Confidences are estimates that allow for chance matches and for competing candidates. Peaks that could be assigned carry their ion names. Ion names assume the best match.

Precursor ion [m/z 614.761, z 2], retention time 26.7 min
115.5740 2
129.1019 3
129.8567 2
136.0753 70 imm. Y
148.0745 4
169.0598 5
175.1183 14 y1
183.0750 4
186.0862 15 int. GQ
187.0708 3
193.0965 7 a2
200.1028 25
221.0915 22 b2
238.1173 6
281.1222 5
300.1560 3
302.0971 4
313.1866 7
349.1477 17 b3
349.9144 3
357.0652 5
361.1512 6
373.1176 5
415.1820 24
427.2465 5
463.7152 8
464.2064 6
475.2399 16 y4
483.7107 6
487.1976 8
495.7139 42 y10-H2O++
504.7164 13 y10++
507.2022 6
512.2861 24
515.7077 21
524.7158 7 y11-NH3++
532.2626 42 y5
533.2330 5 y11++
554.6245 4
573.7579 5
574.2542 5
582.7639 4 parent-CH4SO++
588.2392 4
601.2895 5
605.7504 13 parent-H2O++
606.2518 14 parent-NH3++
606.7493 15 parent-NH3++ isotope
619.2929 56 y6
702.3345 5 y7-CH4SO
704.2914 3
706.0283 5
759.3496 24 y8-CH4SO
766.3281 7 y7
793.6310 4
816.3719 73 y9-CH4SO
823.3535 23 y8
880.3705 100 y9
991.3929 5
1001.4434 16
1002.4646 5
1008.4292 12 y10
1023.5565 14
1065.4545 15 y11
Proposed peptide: YGQGGM[Oxidation]SGGGWR
P(correct): 99%
Other candidates: none
Molecular formula: C51H73N17O17S; Calculated monoisotopic mass: 1227.5091 Da; Matched intensity: 70%; Bonds covered: 9 of 11; From protein: Heterogeneous nuclear ribonucleoprotein H3 (HNRNPH3, P31942); Protein's organism: Homo sapiens; Observed mass: 1227.507 Da

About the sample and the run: Taxon: Homo sapiens. MS2 fragmentation method: HCD.